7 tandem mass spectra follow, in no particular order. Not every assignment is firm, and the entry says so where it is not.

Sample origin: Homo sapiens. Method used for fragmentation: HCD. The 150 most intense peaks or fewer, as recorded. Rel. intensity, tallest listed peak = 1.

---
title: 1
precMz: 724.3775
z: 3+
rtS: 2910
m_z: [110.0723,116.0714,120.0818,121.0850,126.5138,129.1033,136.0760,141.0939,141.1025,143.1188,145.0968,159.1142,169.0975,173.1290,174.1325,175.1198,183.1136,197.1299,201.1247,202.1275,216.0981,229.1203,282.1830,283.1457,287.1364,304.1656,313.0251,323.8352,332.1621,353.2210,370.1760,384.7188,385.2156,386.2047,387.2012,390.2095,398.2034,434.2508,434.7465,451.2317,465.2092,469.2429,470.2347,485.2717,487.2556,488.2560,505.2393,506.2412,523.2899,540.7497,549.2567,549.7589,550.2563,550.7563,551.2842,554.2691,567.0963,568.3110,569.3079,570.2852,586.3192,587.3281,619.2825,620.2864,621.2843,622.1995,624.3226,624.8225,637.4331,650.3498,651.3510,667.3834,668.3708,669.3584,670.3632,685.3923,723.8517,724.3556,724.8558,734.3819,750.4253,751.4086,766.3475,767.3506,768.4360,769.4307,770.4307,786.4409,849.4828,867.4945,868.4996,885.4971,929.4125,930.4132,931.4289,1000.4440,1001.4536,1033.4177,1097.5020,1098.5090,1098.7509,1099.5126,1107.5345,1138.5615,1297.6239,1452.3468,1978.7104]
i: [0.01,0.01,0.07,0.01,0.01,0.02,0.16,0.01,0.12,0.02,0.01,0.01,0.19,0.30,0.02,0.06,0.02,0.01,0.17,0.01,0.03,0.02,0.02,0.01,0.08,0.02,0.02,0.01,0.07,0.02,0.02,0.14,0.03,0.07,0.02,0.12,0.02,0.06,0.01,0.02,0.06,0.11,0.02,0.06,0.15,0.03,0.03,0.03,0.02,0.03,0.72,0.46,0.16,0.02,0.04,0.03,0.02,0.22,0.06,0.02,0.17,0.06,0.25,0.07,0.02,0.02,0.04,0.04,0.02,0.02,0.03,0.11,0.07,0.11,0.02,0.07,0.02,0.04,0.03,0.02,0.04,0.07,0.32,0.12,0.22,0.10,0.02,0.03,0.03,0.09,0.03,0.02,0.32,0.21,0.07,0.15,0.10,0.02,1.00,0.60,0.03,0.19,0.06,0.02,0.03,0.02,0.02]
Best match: Q[Deamidated]PVKHAVITVPAYFNDSQR
Confidence in the match: possible
Other candidates: QPVKHAVITVPAYFNDSQR selected as M+1 [unlikely]
Either deamidation, or the instrument picked a heavier isotope.
Interpreted peaks (first sequence): 110.0723 imm(H), 120.0818 imm(F), 121.0850 imm(F)+i, 136.0760 imm(Y), 141.1025 int PA-CO, 169.0975 int PA, 173.1290 int TV-CO, 174.1325 int TV-CO+i, 175.1198 y1, 183.1136 int TV-H2O, 197.1299 int PV, 201.1247 int TV, 202.1275 int TV+i, 216.0981 int SQ, 332.1621 int PAY, 390.2095 y3, 465.2092 y7²⁺, 505.2393 y4, 540.7497 y9-NH3²⁺, 549.2567 y9²⁺, 549.7589 y9²⁺+i, 550.2563 y9²⁺+2i, 550.7563 y9²⁺+3i, 619.2825 y5, 620.2864 y5+i, 621.2843 y5+2i, 766.3475 y6, 767.3506 y6+i, 929.4125 y7, 930.4132 y7+i, 1000.4440 y8, 1001.4536 y8+i, 1097.5020 y9, 1098.5090 y9+i, 1099.5126 y9+2i, 1297.6239 y11

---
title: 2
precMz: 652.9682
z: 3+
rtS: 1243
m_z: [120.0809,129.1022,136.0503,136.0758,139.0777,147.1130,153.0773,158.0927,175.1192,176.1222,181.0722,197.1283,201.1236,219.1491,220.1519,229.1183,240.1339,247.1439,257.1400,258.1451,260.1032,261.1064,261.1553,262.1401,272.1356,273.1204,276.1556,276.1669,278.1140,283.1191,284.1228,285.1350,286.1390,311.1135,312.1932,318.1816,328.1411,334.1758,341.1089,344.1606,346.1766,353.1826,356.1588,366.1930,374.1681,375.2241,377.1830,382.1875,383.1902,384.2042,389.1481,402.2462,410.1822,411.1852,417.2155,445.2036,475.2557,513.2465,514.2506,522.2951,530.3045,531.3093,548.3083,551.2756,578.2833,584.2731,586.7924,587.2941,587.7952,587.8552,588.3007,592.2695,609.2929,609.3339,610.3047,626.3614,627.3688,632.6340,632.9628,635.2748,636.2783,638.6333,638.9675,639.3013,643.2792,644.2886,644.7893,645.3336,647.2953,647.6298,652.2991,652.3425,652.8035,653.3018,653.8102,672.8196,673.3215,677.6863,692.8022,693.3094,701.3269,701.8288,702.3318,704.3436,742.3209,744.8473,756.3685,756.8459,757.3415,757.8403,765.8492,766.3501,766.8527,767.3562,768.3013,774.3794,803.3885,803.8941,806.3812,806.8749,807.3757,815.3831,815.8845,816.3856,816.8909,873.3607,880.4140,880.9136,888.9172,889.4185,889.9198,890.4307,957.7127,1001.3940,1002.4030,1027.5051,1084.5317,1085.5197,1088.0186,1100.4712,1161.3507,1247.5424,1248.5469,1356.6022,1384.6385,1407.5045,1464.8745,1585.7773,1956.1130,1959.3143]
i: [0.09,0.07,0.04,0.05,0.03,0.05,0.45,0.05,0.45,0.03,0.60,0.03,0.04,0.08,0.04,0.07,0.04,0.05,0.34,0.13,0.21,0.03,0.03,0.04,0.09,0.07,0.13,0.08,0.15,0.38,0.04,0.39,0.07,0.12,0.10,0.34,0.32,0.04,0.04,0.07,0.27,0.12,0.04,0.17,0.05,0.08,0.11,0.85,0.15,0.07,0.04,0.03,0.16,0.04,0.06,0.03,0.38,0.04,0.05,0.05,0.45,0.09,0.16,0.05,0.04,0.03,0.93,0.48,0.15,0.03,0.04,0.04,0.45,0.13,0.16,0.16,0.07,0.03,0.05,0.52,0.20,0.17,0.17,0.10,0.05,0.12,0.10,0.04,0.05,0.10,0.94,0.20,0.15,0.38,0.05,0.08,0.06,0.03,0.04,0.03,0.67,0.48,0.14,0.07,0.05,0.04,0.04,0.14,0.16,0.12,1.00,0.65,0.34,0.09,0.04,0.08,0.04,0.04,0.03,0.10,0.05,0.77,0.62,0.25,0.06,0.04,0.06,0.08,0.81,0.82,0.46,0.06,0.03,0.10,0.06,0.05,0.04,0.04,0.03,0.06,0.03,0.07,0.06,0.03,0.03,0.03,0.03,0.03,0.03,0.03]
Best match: [Carbamyl]-HFVEGGDAGNREDQINR
Confidence in the match: confident
Other candidates: none
Interpreted peaks: 120.0809 imm(F), 153.0773 a1, 158.0927 y1-NH3, 175.1192 y1, 176.1222 y1+i, 181.0722 b1, 201.1236 int VE-CO, 219.1491 int FV-CO, 229.1183 int VE, 247.1439 int FV, 257.1400 y4-NH3²⁺, 272.1356 y2-NH3, 286.1390 int VEG, 328.1411 b2, 402.2462 y3, 514.2506 y8-NH3²⁺, 530.3045 y4, 531.3093 y4+i, 551.2756 y9²⁺, 578.2833 y10-NH3²⁺, 586.7924 y10²⁺, 587.2941 y10²⁺+i, 587.7952 y10²⁺+2i, 588.3007 y10²⁺+3i, 592.2695 b11²⁺, 645.3336 y5, 647.2953 p-NH3³⁺, 647.6298 p-NH3³⁺+i, 672.8196 y12²⁺, 673.3215 y12²⁺+i, 701.3269 y13²⁺, 701.8288 y13²⁺+i, 702.3318 y13²⁺+2i, 756.3685 y6-H2O, 756.8459 y14-H2O²⁺, 757.3415 y6-NH3, 765.8492 y14²⁺, 766.3501 y14²⁺+i, 766.8527 y14²⁺+2i, 767.3562 y14²⁺+3i, 774.3794 y6, 806.3812 y15-H2O²⁺, 806.8749 y15-NH3²⁺, 807.3757 y15-NH3²⁺+i, 815.3831 y15²⁺, 815.8845 y15²⁺+i, 816.3856 y15²⁺+2i, 816.8909 y15²⁺+3i, 888.9172 y16²⁺, 889.4185 y16²⁺+i, 889.9198 y16²⁺+2i

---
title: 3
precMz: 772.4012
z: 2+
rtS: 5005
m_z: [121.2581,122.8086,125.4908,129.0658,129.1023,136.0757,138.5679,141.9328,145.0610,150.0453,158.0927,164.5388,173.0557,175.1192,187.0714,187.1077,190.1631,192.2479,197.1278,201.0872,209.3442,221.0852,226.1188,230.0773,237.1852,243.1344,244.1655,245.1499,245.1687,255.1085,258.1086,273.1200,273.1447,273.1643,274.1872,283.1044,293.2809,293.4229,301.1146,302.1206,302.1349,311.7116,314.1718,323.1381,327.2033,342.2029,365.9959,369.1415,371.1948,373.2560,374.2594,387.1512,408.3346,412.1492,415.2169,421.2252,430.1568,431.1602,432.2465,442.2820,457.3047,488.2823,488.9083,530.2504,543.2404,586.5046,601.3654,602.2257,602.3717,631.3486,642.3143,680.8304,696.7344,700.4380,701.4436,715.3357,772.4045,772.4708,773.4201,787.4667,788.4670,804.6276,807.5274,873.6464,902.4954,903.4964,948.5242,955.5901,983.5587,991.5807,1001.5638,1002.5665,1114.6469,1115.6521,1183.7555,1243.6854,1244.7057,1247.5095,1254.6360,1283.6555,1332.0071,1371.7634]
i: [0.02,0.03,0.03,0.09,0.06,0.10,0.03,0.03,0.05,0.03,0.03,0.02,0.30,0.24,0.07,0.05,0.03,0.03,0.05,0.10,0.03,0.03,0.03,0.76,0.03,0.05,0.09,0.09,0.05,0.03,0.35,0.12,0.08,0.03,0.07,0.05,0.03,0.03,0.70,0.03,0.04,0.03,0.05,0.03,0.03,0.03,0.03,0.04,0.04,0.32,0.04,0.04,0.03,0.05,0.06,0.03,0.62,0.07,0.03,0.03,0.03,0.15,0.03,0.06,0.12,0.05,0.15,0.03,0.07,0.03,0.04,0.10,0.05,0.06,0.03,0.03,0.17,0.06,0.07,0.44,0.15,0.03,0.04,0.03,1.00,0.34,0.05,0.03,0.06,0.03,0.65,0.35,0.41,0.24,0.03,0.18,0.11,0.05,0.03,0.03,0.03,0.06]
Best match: [Carbamyl]-EGAELVDSVLDVVR
Confidence in the match: confident
Other candidates: none
Interpreted peaks: 129.0658 int GA, 145.0610 a1, 158.0927 y1-NH3, 173.0557 b1, 175.1192 y1, 187.1077 int SV, 201.0872 int AE, 230.0773 b2, 243.1344 int EL, 258.1086 int GAE, 273.1200 a3, 274.1872 y2, 283.1044 b3-H2O, 301.1146 b3, 302.1206 b3+i, 302.1349 int VDS, 314.1718 int AEL, 342.2029 int ELV, 371.1948 int GAEL, 373.2560 y3, 374.2594 y3+i, 412.1492 b4-H2O, 415.2169 int LVDS, 430.1568 b4, 431.1602 b4+i, 488.2823 y4, 543.2404 b5, 601.3654 y5, 602.3717 y5+i, 642.3143 b6, 700.4380 y6, 701.4436 y6+i, 772.4045 p²⁺, 787.4667 y7, 788.4670 y7+i, 902.4954 y8, 903.4964 y8+i, 983.5587 y9-H2O, 1001.5638 y9, 1002.5665 y9+i, 1114.6469 y10, 1115.6521 y10+i, 1243.6854 y11

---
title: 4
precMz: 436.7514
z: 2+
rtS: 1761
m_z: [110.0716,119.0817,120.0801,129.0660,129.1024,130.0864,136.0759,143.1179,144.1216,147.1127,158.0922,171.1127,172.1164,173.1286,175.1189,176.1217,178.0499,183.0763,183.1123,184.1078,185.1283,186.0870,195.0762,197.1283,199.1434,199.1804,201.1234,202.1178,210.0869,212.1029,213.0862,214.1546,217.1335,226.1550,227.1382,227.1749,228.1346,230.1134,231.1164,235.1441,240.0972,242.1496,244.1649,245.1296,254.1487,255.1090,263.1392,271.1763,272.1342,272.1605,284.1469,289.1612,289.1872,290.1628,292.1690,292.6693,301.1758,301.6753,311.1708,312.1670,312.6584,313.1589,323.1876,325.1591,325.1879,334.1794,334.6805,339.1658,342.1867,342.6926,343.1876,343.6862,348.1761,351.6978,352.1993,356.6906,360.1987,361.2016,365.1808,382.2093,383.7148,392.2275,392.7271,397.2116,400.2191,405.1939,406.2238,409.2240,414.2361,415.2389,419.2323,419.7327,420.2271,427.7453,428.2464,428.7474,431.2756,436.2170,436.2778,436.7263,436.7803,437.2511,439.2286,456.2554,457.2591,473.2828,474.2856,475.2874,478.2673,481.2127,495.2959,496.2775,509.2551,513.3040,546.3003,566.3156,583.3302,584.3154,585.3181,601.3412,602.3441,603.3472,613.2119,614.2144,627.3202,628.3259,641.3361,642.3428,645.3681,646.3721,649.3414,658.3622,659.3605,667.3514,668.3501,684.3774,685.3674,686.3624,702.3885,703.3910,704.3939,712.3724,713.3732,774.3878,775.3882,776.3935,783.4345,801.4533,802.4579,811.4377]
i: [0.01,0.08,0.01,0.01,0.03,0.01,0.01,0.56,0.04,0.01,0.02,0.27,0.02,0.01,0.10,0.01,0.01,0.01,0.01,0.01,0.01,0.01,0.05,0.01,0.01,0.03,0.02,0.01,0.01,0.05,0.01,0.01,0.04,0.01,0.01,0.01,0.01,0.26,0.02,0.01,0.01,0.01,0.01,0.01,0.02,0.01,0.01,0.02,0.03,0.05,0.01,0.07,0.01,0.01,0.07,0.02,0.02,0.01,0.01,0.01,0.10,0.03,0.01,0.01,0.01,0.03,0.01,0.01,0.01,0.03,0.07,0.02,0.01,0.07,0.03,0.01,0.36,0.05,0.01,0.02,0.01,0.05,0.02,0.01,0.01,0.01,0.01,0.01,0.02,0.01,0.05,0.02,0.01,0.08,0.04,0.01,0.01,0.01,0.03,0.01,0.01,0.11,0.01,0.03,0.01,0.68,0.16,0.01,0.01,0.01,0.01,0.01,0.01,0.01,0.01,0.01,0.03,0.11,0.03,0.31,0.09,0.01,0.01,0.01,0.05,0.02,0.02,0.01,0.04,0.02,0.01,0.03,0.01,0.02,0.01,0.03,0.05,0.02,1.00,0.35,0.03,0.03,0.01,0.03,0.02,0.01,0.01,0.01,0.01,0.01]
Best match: AVTQLANR
Confidence in the match: confident
Other candidates: none
Interpreted peaks: 143.1179 a2, 144.1216 a2+i, 158.0922 y1-NH3, 171.1127 b2, 172.1164 b2+i, 173.1286 int VT-CO, 175.1189 y1, 176.1217 y1+i, 183.1123 int VT-H2O, 185.1283 int LA, 186.0870 int AN, 201.1234 int VT, 202.1178 int TQ-CO, 212.1029 int TQ-H2O, 214.1546 int QL-CO, 230.1134 int TQ, 231.1164 int TQ+i, 242.1496 int QL, 244.1649 a3, 254.1487 b3-H2O, 272.1342 y2-NH3, 272.1605 b3, 289.1612 y2, 290.1628 y2+i, 301.1758 y5²⁺, 301.6753 y5²⁺+i, 342.1867 y3-H2O, 342.6926 y6-H2O²⁺, 343.1876 y6-NH3²⁺, 343.6862 y6-NH3²⁺+i, 351.6978 y6²⁺, 352.1993 y6²⁺+i, 360.1987 y3, 361.2016 y3+i, 382.2093 b4-H2O, 392.2275 y7-H2O²⁺, 392.7271 y7-H2O²⁺+i, 400.2191 b4, 414.2361 int TQLA, 415.2389 int TQLA+i, 427.7453 p-H2O²⁺, 428.2464 p-H2O²⁺+i, 428.7474 p-H2O²⁺+2i, 456.2554 y4-NH3, 457.2591 y4-NH3+i, 473.2828 y4, 474.2856 y4+i, 475.2874 y4+2i, 495.2959 b5-H2O, 496.2775 b5-NH3, 513.3040 b5, 584.3154 y5-NH3, 585.3181 y5-NH3+i, 601.3412 y5, 602.3441 y5+i, 603.3472 y5+2i, 684.3774 y6-H2O, 685.3674 y6-NH3, 702.3885 y6, 703.3910 y6+i, 704.3939 y6+2i, 801.4533 y7, 802.4579 y7+i

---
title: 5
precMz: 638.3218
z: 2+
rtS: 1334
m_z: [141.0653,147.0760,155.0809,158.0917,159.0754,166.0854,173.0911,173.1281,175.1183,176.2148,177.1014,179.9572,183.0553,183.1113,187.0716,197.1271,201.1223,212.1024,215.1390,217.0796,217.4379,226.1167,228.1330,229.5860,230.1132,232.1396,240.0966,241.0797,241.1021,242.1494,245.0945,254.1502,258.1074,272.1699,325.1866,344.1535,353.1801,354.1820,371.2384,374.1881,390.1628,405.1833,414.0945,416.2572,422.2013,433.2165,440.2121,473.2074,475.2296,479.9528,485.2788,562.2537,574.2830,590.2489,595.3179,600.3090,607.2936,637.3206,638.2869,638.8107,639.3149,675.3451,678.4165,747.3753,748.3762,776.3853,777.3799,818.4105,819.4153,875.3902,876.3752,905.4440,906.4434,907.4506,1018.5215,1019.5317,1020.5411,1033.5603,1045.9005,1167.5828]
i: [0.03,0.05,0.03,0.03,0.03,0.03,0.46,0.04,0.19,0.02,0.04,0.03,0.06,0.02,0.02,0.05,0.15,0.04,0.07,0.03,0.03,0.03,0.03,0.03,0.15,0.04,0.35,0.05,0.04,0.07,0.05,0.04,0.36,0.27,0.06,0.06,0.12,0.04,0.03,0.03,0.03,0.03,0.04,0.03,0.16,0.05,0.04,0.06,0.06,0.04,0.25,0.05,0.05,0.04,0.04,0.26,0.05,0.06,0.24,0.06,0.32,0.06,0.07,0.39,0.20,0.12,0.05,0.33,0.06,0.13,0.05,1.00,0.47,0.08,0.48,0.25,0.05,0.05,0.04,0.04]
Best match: EQISAFDNVPR
Confidence in the match: confident
Other candidates: none
Interpreted peaks: 141.0653 int SA-H2O, 158.0917 y1-NH3, 159.0754 int SA, 173.1281 int IS-CO, 175.1183 y1, 183.1113 int IS-H2O, 197.1271 int VP, 201.1223 int IS, 230.1132 a2, 240.0966 b2-H2O, 241.0797 b2-NH3, 241.1021 b2-H2O+i, 242.1494 int QI, 258.1074 b2, 272.1699 y2, 353.1801 b3-H2O, 354.1820 b3-H2O+i, 371.2384 y3, 374.1881 y6²⁺, 440.2121 b4-H2O, 485.2788 y4, 600.3090 y5, 747.3753 y6, 748.3762 y6+i, 818.4105 y7, 819.4153 y7+i, 905.4440 y8, 906.4434 y8+i, 907.4506 y8+2i, 1018.5215 y9, 1019.5317 y9+i, 1020.5411 y9+2i

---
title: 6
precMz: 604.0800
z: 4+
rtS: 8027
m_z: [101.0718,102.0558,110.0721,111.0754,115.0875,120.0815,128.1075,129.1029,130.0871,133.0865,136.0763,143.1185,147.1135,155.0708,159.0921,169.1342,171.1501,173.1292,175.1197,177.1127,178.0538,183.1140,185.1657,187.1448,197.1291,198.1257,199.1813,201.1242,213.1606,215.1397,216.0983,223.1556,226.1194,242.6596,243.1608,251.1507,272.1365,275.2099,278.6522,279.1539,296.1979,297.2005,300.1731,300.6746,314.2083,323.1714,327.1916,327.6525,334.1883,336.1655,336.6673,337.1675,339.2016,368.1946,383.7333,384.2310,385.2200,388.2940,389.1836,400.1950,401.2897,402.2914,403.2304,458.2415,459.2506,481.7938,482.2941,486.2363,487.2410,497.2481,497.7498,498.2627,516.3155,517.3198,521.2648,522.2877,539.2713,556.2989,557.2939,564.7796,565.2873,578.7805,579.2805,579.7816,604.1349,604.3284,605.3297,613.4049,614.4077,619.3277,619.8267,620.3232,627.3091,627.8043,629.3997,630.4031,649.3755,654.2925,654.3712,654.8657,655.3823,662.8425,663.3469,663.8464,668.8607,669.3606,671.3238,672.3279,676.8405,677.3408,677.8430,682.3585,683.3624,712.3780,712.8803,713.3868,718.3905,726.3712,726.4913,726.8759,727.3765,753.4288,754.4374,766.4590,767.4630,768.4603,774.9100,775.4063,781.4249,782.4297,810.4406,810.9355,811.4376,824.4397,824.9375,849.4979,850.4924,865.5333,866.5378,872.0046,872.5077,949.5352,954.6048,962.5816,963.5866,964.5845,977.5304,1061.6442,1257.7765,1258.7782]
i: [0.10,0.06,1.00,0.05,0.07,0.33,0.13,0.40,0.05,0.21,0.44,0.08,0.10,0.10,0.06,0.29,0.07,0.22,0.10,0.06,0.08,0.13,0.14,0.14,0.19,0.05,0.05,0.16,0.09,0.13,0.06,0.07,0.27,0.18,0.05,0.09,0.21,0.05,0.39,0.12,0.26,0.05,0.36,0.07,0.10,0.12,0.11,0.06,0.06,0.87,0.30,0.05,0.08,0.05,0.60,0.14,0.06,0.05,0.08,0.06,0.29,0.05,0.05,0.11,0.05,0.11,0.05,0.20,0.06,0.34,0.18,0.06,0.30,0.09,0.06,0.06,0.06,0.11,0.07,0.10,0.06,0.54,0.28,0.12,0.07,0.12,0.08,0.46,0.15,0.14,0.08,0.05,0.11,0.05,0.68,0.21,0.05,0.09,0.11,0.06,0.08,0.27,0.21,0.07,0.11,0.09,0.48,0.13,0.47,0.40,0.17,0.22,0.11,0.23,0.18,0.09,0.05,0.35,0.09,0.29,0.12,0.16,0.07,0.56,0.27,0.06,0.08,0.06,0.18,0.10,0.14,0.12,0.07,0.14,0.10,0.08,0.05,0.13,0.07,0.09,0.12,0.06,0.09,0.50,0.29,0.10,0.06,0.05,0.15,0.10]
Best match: DQRRDPPQYPVVPVHLDRII
Confidence in the match: probable
Other candidates: none
Interpreted peaks: 101.0718 imm(Q), 110.0721 imm(H), 111.0754 imm(H)+i, 136.0763 imm(Y), 169.1342 int PV-CO, 197.1291 int PV, 198.1257 int PQ-CO, 216.0983 a2, 223.1556 int HL-CO, 226.1194 int PQ, 251.1507 int HL, 272.1365 int RD, 278.6522 b4²⁺, 279.1539 b4²⁺+i, 296.1979 int PVV, 297.2005 int PVV+i, 323.1714 int PPQ, 327.6525 b5-NH3²⁺, 334.1883 int PVH, 336.1655 b5²⁺, 336.6673 b5²⁺+i, 337.1675 b5²⁺+2i, 383.7333 y6²⁺, 384.2310 y6²⁺+i, 385.2200 int LDR, 389.1836 int PQY, 400.1950 b3, 401.2897 y3, 402.2914 y3+i, 481.7938 y8²⁺, 482.2941 y8²⁺+i, 486.2363 int PPQY, 487.2410 int PPQY+i, 497.2481 b8²⁺, 497.7498 b8²⁺+i, 516.3155 y4, 517.3198 y4+i, 539.2713 b4-NH3, 556.2989 b4, 578.7805 b9²⁺, 579.2805 b9²⁺+i, 579.7816 b9²⁺+2i, 627.3091 b10²⁺, 629.3997 y5, 630.4031 y5+i, 654.2925 b5-NH3, 671.3238 b5, 672.3279 b5+i, 676.8405 b11²⁺, 677.3408 b11²⁺+i, 677.8430 b11²⁺+2i, 682.3585 int PPQYPV, 683.3624 int PPQYPV+i, 726.3712 b12²⁺, 726.8759 b12²⁺+i, 727.3765 b12²⁺+2i, 766.4590 y6, 767.4630 y6+i, 768.4603 y6+2i, 824.4397 b14²⁺, 824.9375 b14²⁺+i, 865.5333 y7, 866.5378 y7+i, 872.0046 y15²⁺, 872.5077 y15²⁺+i, 962.5816 y8, 963.5866 y8+i, 964.5845 y8+2i, 1061.6442 y9, 1257.7765 y11, 1258.7782 y11+i

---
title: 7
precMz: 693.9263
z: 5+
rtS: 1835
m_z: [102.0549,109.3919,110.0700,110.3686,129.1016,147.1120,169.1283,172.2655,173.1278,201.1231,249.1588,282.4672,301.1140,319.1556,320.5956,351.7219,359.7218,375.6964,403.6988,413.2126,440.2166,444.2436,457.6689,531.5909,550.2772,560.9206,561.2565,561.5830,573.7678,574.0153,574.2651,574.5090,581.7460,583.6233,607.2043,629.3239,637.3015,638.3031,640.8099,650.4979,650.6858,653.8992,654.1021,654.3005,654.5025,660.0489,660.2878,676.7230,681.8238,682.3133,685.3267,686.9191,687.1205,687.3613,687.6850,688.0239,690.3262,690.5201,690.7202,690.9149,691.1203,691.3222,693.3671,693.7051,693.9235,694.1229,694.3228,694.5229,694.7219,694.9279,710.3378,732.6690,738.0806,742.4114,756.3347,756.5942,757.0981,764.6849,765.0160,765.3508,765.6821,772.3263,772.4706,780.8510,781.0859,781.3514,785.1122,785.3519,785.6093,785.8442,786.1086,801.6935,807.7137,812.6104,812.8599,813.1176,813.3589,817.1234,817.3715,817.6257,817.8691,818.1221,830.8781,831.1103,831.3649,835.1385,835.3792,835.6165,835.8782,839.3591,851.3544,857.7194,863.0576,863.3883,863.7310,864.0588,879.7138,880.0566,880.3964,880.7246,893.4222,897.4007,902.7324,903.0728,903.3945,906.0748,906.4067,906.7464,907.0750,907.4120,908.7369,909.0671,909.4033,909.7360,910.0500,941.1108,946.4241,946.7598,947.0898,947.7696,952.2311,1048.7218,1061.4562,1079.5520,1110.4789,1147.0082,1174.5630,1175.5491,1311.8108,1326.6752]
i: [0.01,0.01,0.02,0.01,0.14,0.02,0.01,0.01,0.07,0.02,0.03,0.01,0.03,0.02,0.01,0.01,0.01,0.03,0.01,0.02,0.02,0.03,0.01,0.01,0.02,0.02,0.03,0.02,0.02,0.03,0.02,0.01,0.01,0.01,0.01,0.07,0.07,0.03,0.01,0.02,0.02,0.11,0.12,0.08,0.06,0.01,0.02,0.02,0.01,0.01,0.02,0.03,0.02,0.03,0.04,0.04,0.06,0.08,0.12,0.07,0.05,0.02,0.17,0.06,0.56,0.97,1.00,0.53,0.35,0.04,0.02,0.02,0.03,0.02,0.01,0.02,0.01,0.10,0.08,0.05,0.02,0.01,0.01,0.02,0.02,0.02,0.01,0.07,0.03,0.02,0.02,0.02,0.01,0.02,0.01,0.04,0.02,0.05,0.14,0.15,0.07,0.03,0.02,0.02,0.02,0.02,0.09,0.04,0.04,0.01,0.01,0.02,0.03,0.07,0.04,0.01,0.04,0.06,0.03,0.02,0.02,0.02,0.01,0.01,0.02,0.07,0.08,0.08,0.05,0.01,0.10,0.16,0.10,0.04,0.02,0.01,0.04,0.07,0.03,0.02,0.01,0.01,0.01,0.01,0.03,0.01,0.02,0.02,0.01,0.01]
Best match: SLKN[Deamidated]GQISSEEPKQEEEREQGSDEISHHEK
Confidence in the match: probable
Other candidates: none
Interpreted peaks: 102.0549 imm(E), 110.0700 imm(H), 129.1016 y1-H2O, 147.1120 y1, 173.1278 a2, 201.1231 b2, 301.1140 int N[Deamidated]GQ, 319.1556 y5²⁺, 375.6964 y6²⁺, 413.2126 y3, 440.2166 y7²⁺, 444.2436 b4, 550.2772 y4, 560.9206 y14³⁺, 561.2565 y14³⁺+i, 629.3239 b6, 637.3015 y5, 638.3031 y5+i, 653.8992 y28⁵⁺, 654.1021 y28⁵⁺+i, 654.3005 y28⁵⁺+2i, 654.5025 y28⁵⁺+3i, 690.3262 p-H2O⁵⁺, 690.5201 p-NH3⁵⁺, 690.7202 p-NH3⁵⁺+i, 690.9149 p-NH3⁵⁺+2i, 691.1203 p-NH3⁵⁺+3i, 693.9235 p⁵⁺, 694.1229 p⁵⁺+i, 694.3228 p⁵⁺+2i, 694.5229 p⁵⁺+3i, 742.4114 b7, 764.6849 y19³⁺, 765.0160 y19³⁺+i, 765.3508 y19³⁺+2i, 765.6821 y19³⁺+3i, 863.0576 b23³⁺, 863.3883 b23³⁺+i, 879.7138 y22³⁺, 893.4222 b16²⁺, 906.0748 b24³⁺, 906.4067 b24³⁺+i, 906.7464 b24³⁺+2i, 907.0750 b24³⁺+3i, 908.7369 y23³⁺, 909.0671 y23³⁺+i, 909.4033 y23³⁺+2i, 909.7360 y23³⁺+3i, 946.4241 y24³⁺, 946.7598 y24³⁺+i, 947.0898 y24³⁺+2i, 1174.5630 b11